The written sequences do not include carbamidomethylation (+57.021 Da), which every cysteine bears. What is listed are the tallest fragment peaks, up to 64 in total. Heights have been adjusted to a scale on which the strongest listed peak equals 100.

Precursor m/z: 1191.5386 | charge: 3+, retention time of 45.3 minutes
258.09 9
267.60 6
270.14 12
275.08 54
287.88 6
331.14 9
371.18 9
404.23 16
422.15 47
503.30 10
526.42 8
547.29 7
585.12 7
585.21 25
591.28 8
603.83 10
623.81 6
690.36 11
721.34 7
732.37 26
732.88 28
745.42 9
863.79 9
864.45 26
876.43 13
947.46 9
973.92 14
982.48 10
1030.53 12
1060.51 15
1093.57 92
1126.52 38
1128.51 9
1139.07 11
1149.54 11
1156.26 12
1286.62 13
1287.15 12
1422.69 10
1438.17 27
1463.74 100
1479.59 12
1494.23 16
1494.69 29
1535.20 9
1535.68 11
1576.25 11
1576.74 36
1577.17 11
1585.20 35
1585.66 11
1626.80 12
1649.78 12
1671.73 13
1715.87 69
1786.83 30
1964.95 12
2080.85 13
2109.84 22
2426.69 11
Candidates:
* NCFYLSNARPDN[+0.9840]WFCYPCIPNHELVWAK 90%
* NCFYLSN[+0.9840]ARPDNWFCYPCIPNHELVWAK 10%
The site of the modification is ambiguous.
Chemical formula: C163H226N42O44S3
Calculated mass: 3571.5900 Da
Matched intensity: 60%
From protein: Zinc finger MYND domain-containing protein 11 (ZMYND11, Q15326)
Organism: Homo sapiens
Measured neutral mass: 3571.594 Da
Peak assignments under the best match: int PC (258.09), b2 (275.08), int PCI (371.18), y3 (404.23), b3 (422.15), y4 (503.30), y9++ (547.29), b4 (585.21), int PNHEL (591.28), y10++ (603.83), int PNHELV (690.36), y12++ (732.37), y6 (745.42), b15++ (973.92), y16++ (1060.51), y9 (1093.57), b9 (1126.52), y23++ (1438.17), y12 (1463.74), y24++ (1494.69), b24++ (1535.68), y25++ (1576.25), b25++ (1585.20), y13 (1626.80), y26++ (1649.78), y14 (1786.83), b16 (2109.84)

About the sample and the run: The sample material stems from Homo sapiens. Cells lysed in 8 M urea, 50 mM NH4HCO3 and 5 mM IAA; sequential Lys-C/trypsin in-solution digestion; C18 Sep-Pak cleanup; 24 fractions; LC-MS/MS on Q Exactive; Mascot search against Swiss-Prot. Recorded for this sample: run type: fraction series; strain: MHCC97H; material: cells; health: hepatocellular carcinoma; method: Q Exactive, data-dependent LC-MS/MS; fraction: fraction 18. MS2 fragmentation method: HCD.